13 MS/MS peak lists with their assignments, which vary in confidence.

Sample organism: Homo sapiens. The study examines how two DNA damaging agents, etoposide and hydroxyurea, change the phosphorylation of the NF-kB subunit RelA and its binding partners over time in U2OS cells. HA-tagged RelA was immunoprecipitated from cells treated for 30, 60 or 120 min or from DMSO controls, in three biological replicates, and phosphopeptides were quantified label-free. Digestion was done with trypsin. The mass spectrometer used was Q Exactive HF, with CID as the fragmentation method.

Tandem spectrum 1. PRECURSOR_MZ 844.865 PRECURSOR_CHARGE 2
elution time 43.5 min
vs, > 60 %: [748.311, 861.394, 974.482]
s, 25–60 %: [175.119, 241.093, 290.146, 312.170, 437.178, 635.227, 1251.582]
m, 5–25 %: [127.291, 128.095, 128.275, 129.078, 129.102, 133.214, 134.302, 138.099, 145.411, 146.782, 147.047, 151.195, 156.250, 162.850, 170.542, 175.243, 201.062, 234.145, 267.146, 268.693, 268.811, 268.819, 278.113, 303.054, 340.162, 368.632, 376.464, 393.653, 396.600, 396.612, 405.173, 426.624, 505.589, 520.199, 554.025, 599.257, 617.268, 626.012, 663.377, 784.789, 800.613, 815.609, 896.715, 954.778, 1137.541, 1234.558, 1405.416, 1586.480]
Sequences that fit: {"NS[Phospho]GVNYLILDDDDR": "99%"}
Elemental formula: C67H106N19O30P
Intensity explained: 52%
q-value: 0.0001
Source protein: Breast cancer anti-estrogen resistance protein 3 (BCAR3, O75815)
Fragment ions:
y1: 175.119
b3-H3PO4: 241.093
NY internal: 278.113
y2: 290.146
b4-H3PO4: 340.162
y3: 405.173
y4: 520.199
b6-H3PO4: 617.268
y5: 635.227
y6: 748.311
y7: 861.394
y8: 974.482
y9: 1137.541
y10-NH3: 1234.558
y10: 1251.582

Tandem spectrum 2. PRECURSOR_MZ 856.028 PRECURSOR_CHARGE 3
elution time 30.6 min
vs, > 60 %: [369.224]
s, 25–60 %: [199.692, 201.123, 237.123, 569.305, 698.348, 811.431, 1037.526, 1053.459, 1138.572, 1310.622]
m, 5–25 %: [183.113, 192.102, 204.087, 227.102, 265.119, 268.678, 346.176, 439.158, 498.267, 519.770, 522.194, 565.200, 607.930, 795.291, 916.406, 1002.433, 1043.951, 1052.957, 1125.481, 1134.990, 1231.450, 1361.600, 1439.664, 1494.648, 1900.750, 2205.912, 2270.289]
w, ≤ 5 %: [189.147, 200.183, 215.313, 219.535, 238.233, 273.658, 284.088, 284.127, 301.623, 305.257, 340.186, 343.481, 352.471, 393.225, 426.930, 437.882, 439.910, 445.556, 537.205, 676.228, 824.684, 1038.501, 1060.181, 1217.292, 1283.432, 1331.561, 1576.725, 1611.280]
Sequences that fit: {"VTYTGDGS[Phospho]EHEGDTPELEAEPPR": "99%"}
Elemental formula: C104H157N28O46P
Intensity explained: 63%
Source protein: Zinc finger protein 641 (ZNF641, Q96N77)
Fragment ions:
b2-H2O: 183.113
b2: 201.123
PE internal: 227.102
TY-CO internal: 237.123
TY internal: 265.119
PEL internal: 340.186
b3-H2O: 346.176
y3: 369.224
HEGD internal: 439.158
y4: 498.267
y5: 569.305
y6: 698.348
y7: 811.431
y17-H3PO4(2+): 916.406
y19-H3PO4(2+): 1002.433
y9: 1037.526
y20-H3PO4(2+): 1052.957
y10: 1138.572
y12: 1310.622
y13: 1439.664
y14: 1576.725

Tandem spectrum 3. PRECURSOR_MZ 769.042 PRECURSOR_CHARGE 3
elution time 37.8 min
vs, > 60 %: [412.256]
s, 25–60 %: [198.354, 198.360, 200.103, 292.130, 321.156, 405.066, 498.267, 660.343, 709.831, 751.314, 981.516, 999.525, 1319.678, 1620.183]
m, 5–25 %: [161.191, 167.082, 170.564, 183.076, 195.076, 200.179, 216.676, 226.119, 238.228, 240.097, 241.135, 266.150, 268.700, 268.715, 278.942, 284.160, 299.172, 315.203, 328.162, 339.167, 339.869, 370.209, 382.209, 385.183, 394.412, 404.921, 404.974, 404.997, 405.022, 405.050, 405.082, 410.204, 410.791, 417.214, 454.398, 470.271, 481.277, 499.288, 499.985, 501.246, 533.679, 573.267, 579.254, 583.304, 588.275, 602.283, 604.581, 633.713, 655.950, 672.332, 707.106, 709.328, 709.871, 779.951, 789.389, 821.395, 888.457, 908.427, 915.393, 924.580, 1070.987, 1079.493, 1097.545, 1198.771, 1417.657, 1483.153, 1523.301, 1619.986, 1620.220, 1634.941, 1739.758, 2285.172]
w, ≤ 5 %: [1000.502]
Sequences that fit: {"AQQGLYQVPGPSPQFQS[Phospho]PPAK": "80%", "AQQGLYQVPGPS[Phospho]PQFQSPPAK": "15%"}
Too few site-determining ions to place the modification firmly.
Source protein: Breast cancer anti-estrogen resistance protein 1 (BCAR1, P56945)
Fragment ions (top candidate):
b2-NH3: 183.076
b2: 200.103
PPA internal: 266.150
QGL internal: 299.172
y3: 315.203
b3: 328.162
PGPS internal: 339.167
QVPG internal: 382.209
b4: 385.183
PSPQ internal: 410.204
y4: 412.256
a5: 470.271
y5-H3PO4: 481.277
b5: 498.267
PQFQ internal: 501.246
y5: 579.254
y11-H3PO4(2+): 583.304
y13-H3PO4(2+): 660.343
y13(2+): 709.328
y13(2+) 13C: 709.831
y14-H3PO4(2+): 709.871
b7: 789.389
b8: 888.457
y9-H3PO4: 981.516
y9: 1079.493
y13-H3PO4: 1319.678
y13: 1417.657

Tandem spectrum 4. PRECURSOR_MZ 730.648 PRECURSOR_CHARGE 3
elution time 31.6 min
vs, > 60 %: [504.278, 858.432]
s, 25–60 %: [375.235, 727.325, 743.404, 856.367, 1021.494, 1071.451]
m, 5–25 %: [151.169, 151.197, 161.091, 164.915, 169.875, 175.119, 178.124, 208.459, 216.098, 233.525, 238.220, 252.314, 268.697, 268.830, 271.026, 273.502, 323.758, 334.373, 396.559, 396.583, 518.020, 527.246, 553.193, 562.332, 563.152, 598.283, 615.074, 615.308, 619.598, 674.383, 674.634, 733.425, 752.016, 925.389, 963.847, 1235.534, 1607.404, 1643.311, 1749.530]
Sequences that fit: {"KGPDEAEESQYDS[Phospho]GIESLR": "99%"}
Elemental formula: C87H137N24O40P
Intensity explained: 64%
Source protein: NF-kappa-B inhibitor epsilon (NFKBIE, O00221)
Fragment ions:
y1: 175.119
SQ internal: 216.098
y3: 375.235
y4: 504.278
b5: 527.246
b6: 598.283
y6: 674.383
b7: 727.325
y7-H3PO4: 743.404
b8: 856.367
y8-H3PO4: 858.432
b9-H2O: 925.389
y9-H3PO4: 1021.494
b10: 1071.451

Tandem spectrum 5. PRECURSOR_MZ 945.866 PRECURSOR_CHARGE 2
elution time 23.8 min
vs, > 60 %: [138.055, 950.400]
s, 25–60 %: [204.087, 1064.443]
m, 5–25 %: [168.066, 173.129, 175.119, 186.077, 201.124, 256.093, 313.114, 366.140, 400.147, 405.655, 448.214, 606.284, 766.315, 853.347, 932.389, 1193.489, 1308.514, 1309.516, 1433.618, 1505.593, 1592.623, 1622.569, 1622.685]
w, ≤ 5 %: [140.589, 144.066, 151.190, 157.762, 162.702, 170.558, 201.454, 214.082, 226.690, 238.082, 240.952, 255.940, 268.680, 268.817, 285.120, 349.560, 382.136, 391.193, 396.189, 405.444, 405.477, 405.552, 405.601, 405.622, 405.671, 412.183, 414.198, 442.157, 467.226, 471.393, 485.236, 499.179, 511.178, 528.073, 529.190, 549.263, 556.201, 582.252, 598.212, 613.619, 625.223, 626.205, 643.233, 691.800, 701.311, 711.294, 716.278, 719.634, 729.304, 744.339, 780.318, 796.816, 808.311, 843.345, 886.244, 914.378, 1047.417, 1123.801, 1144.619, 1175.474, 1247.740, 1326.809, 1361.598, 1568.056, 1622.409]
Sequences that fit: {"SLSGS[Phospho]ADENPSC[Carbamidomethyl]GTGSER": "85%", "SLS[Phospho]GSADENPSC[Carbamidomethyl]GTGSER": "15%"}
Too few site-determining ions to place the modification firmly.
Elemental formula: C68H112N23O36PS
Intensity explained: 52%
Source protein: EZH inhibitory protein (EZHIP, Q86X51)
Fragment ions (top candidate):
a2: 173.129
y1: 175.119
b2: 201.124
y3: 391.193
b5-H3PO4: 414.198
y4: 448.214
b6-H3PO4: 485.236
y5: 549.263
y6: 606.284
b8-H3PO4: 729.304
y7: 766.315
y16-H3PO4(2+): 796.816
b9-H3PO4: 843.345
y8: 853.347
y9-H2O: 932.389
y9: 950.400
y10-NH3: 1047.417
y10: 1064.443
y11-H2O: 1175.474
y11: 1193.489
y12: 1308.514
y12 13C: 1309.516
y15-H3PO4: 1505.593
y16-H3PO4: 1592.623

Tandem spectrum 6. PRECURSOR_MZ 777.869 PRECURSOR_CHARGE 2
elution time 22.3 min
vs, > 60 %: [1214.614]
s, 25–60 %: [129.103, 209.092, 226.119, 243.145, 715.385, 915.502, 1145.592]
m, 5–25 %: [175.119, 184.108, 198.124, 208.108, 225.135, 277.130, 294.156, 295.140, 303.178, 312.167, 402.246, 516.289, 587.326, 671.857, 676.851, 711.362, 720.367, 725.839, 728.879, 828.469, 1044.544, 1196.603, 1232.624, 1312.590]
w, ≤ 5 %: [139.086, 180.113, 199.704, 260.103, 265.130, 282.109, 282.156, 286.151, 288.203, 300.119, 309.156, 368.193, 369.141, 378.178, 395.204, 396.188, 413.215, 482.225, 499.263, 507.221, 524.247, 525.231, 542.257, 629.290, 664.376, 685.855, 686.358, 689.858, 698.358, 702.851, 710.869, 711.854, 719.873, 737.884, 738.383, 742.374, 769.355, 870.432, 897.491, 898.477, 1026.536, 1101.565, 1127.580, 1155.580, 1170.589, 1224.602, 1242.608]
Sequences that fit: {"NKS[Phospho]TESLQANVQR": "99%"}
Elemental formula: C59H104N21O26P
Intensity explained: 66%
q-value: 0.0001
Source protein: Large ribosomal subunit protein eL13 (RPL13, P26373)
Fragment ions:
y1: 175.119
b2-H2O: 225.135
b2-NH3: 226.119
b2: 243.145
y2-NH3: 286.151
y2: 303.178
b3-H3PO4: 312.167
y3: 402.246
b4-H3PO4: 413.215
y4-NH3: 499.263
y4: 516.289
b5-H3PO4: 542.257
y5: 587.326
b6-H3PO4: 629.290
y12-H3PO4(2+): 671.857
y6-NH3: 698.358
y6: 715.385
p-H3PO4(2+): 728.879
b7-H3PO4: 742.374
p-NH3(2+): 769.355
y7: 828.469
b8-H3PO4: 870.432
y8-H2O: 897.491
y8-NH3: 898.477
y8: 915.502
y9-H2O: 1026.536
y9: 1044.544
y10-H2O: 1127.580
y10: 1145.592
y11-H3PO4: 1214.614
y11: 1312.590

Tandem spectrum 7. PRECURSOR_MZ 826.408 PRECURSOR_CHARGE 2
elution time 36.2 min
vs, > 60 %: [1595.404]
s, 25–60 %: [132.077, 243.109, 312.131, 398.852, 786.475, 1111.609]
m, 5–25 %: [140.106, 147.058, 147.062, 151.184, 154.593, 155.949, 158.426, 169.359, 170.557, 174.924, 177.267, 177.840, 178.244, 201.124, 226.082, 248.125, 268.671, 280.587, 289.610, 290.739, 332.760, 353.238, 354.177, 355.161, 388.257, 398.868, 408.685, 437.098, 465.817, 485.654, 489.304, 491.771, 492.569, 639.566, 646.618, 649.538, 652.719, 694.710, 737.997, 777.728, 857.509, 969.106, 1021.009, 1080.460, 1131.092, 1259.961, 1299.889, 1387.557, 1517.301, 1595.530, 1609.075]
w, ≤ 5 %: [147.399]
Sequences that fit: {"NQSLGQS[Phospho]APSLTAGLK": "60%", "NQS[Phospho]LGQSAPSLTAGLK": "30%"}
Too few site-determining ions to place the modification firmly.
Source protein: Microtubule-associated serine/threonine-protein kinase 2 (MAST2, Q6P0Q8)
Fragment ions (top candidate):
b2-NH3: 226.082
b2: 243.109
b3-H2O: 312.131
y4: 388.257
y5: 489.304
y8: 786.475
y9: 857.509
y12-H3PO4: 1111.609

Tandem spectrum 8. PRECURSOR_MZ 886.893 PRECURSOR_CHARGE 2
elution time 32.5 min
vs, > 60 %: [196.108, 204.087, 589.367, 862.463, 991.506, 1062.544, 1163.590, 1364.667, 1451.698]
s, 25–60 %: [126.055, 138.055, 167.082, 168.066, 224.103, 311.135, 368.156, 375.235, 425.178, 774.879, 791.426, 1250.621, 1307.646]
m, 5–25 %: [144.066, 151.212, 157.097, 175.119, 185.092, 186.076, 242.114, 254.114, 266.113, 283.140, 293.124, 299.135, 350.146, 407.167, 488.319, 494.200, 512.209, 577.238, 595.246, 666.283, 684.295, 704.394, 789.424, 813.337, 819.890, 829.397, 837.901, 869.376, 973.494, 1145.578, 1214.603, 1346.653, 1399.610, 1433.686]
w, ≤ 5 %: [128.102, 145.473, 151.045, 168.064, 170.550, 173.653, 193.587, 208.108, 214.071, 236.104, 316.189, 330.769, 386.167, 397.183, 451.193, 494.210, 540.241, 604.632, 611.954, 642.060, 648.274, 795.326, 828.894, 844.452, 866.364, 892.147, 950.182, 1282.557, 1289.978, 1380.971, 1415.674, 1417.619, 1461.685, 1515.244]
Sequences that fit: {"GS[Phospho]PSGGSTAEASDTLSIR": "95%"}
Elemental formula: C67H114N21O33P
Intensity explained: 67%
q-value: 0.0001
Source protein: NHS-like protein 3 (NHSL3, Q9P206)
Fragment ions:
PS-CO internal: 157.097
PS-H2O internal: 167.082
y1: 175.119
PS internal: 185.092
b3-H3PO4: 224.103
PSG internal: 242.114
PSGG internal: 299.135
b4-H3PO4: 311.135
b5-H3PO4: 368.156
y3: 375.235
PSGGS internal: 386.167
b6-H3PO4: 425.178
y4: 488.319
b7-H3PO4: 512.209
y5: 589.367
b9-H3PO4: 684.295
y6: 704.394
y16(2+): 774.879
y7: 791.426
b10-H3PO4: 813.337
p-H3PO4(2+): 837.901
y8-H2O: 844.452
y8: 862.463
y9-H2O: 973.494
y9: 991.506
y10: 1062.544
y11-H2O: 1145.578
y11: 1163.590
y12: 1250.621
y13: 1307.646
y14-H2O: 1346.653
y14: 1364.667
y15-H2O: 1433.686
y15: 1451.698

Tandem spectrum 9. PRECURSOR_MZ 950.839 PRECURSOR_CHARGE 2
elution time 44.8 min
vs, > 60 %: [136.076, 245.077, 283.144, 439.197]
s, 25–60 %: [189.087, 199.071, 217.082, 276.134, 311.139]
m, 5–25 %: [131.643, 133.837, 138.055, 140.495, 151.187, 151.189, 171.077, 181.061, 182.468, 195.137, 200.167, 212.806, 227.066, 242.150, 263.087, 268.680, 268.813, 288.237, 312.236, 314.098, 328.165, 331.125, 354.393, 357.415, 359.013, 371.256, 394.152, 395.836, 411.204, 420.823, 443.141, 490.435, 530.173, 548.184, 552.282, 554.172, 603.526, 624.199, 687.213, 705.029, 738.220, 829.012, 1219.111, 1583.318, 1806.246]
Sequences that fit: {"YFQISQDEDES[Phospho]ESED": "50%", "YFQISQDEDESES[Phospho]ED": "30%", "YFQIS[Phospho]QDEDESESED": "5%"}
Too few site-determining ions to place the modification firmly.
Source protein: Ribosomal protein eL22-like (RPL22L1, Q6P5R6)
Fragment ions (top candidate):
immonium Y: 136.076
ES-CO internal: 189.087
ES-H2O internal: 199.071
ES internal: 217.082
QI internal: 242.150
y2-H2O: 245.077
y2: 263.087
FQ internal: 276.134
a2: 283.144
b2: 311.139
SQD internal: 331.125
a3: 411.204
b3: 439.197
y5-H3PO4: 548.184
b4: 552.282

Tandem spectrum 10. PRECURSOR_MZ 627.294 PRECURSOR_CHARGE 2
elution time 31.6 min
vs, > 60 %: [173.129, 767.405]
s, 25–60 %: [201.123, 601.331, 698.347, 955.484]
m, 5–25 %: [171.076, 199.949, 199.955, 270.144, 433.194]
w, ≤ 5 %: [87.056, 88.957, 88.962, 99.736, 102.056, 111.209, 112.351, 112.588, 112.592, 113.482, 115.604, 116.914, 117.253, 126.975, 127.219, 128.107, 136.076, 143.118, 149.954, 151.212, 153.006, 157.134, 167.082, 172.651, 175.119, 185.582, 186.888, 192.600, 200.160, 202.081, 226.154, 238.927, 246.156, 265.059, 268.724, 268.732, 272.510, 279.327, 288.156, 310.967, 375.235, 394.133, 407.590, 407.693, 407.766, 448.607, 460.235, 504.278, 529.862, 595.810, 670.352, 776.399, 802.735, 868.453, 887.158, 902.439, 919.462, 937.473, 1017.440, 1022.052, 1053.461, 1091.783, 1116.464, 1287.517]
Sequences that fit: {"SISTPS[Phospho]PESLR": "99%"}
Elemental formula: C49H85N14O22P
Intensity explained: 66%
Source protein: EZH inhibitory protein (EZHIP, Q86X51)
Fragment ions:
immonium E: 102.056
a2: 173.129
y1: 175.119
b2: 201.123
PS[Phospho] internal: 265.059
b3-H2O: 270.144
b3: 288.156
y3: 375.235
y7(2+): 433.194
y4: 504.278
y5: 601.331
y6-H3PO4: 670.352
y7-H3PO4: 767.405
y8-H3PO4: 868.453
y9-H3PO4: 955.484
y9: 1053.461

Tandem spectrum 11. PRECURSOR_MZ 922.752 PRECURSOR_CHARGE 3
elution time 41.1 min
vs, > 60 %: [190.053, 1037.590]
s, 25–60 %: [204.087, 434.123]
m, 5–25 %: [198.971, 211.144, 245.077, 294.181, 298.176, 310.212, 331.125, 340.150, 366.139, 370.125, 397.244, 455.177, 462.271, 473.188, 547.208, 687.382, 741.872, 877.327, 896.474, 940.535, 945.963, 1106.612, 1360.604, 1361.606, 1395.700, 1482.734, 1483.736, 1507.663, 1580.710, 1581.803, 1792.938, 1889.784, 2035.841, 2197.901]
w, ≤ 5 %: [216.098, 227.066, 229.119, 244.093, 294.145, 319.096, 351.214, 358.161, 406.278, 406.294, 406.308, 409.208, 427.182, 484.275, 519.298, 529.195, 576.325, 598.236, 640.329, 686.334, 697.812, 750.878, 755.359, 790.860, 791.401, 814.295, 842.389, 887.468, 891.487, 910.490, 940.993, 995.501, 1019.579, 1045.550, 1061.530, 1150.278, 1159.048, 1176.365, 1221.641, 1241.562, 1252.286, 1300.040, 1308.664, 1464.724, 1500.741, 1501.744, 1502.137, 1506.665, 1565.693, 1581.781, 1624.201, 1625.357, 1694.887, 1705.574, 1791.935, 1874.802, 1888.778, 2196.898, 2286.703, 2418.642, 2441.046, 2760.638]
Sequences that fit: {"[Acetyl]-M[Oxidation]EDLDQSPLVSSSDS[Phospho]PPRPQPAFK": "95%"}
Elemental formula: C115H181N30O45PS
Intensity explained: 66%
Source protein: Reticulon-4 (RTN4, Q9NQC3)
Fragment ions:
b1: 190.053
PL internal: 211.144
QS internal: 216.098
ED-H2O internal: 227.066
DL internal: 229.119
DQ internal: 244.093
ED internal: 245.077
y2: 294.181
SPL internal: 298.176
PLV internal: 310.212
b2: 319.096
DQS internal: 331.125
EDL-H2O internal: 340.150
PPR internal: 351.214
EDL internal: 358.161
b3-CH4SO: 370.125
SPLV internal: 397.244
b3: 434.123
y4: 462.271
EDLD internal: 473.188
PLVSS internal: 484.275
y9(2+): 519.298
b4-H2O: 529.195
b4: 547.208
PPRPQ internal: 576.325
b5-CH4SO: 598.236
y6: 687.382
y14-H3PO4(2+): 741.872
y14(2+): 790.860
y15-H3PO4(2+): 791.401
b7: 877.327
y17-H3PO4(2+): 896.474
y8: 940.535
y9: 1037.590
y20-H3PO4(2+): 1061.530
y10-H3PO4: 1106.612
y11-H3PO4: 1221.641
y12-H3PO4: 1308.664
b12: 1360.604
y13-H3PO4: 1395.700
y14-H3PO4: 1482.734
y14-H3PO4 13C: 1483.736
y14: 1580.710
y15-H3PO4: 1581.803
y16-H3PO4: 1694.887
y17-H3PO4: 1791.935
y17-H3PO4 13C: 1792.938

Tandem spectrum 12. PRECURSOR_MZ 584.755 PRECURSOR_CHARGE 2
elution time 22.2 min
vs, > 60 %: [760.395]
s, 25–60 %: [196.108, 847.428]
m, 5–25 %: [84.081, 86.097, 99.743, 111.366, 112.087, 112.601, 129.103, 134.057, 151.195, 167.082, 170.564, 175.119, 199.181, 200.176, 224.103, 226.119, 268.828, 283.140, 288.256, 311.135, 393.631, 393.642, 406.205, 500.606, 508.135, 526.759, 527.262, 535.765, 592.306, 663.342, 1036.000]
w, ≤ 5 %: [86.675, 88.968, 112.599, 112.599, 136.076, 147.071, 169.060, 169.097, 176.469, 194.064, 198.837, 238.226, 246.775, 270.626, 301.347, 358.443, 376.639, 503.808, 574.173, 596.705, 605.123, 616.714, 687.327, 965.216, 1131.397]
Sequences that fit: {"GS[Phospho]PSPASVSSGR": "90%", "GSPS[Phospho]PASVSSGR": "5%"}
Too few site-determining ions to place the modification firmly.
Elemental formula: C43H74N15O21P
Intensity explained: 43%
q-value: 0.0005
Source protein: Serine/threonine-protein kinase A-Raf (ARAF, P10398)
Fragment ions (top candidate):
immonium R-NH3: 112.087
PA internal: 169.097
y1: 175.119
b3-H3PO4: 224.103
b4-H3PO4: 311.135
y4: 406.205
p-H3PO4(2+): 535.765
y6: 592.306
y7: 663.342
y8: 760.395
y9: 847.428

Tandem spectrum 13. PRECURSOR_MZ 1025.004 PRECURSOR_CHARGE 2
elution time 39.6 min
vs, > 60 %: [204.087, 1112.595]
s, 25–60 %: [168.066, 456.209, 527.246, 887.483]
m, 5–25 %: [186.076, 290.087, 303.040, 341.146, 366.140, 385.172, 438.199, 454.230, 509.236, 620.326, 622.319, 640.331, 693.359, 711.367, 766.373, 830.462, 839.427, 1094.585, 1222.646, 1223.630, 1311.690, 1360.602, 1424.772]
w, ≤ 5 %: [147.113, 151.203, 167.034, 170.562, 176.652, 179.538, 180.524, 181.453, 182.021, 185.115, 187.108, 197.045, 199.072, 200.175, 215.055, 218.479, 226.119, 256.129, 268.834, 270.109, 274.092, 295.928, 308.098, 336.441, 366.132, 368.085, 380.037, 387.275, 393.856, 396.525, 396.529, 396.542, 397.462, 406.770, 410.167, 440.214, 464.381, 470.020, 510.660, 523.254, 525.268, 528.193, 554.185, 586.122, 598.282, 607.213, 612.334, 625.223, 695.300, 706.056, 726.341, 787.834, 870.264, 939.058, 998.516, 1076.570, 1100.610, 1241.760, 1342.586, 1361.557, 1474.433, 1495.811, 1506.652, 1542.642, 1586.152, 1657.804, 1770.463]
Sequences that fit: {"SVS[Phospho]EAALAQPQGPLGTDSLK": "90%", "S[Phospho]VSEAALAQPQGPLGTDSLK": "10%"}
Too few site-determining ions to place the modification firmly.
Elemental formula: C84H142N23O34P
Intensity explained: 50%
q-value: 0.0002
Source protein: Hormone-sensitive lipase (LIPE, Q05469)
Fragment ions (top candidate):
y1: 147.113
b2: 187.108
QP internal: 226.119
b3-H3PO4: 256.129
S[Phospho]EA internal: 368.085
b4-H3PO4: 385.172
b5-H3PO4: 456.209
b6-H3PO4: 527.246
b5: 554.185
b6-H2O: 607.213
y6: 620.326
b6: 625.223
b7-H3PO4: 640.331
b8-H3PO4: 711.367
y8: 830.462
b9-H3PO4: 839.427
y9: 887.483
y10-NH3: 998.516
y11-H2O: 1094.585
y11: 1112.595
y12-H2O: 1222.646
y12-NH3: 1223.630
y13: 1311.690
y14: 1424.772
y15: 1495.811